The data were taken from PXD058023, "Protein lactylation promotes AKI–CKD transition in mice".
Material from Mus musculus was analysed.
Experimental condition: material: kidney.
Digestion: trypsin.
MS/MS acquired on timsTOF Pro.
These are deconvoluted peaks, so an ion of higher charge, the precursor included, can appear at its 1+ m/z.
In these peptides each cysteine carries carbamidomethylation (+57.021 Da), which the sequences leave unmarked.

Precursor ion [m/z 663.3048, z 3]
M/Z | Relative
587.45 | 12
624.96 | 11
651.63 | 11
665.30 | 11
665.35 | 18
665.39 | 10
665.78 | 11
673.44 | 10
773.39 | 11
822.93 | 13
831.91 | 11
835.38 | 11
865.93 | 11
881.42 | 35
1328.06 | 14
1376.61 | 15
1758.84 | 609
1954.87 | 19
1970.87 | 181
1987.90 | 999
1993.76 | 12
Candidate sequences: none found
Measured neutral mass: 1986.893 Da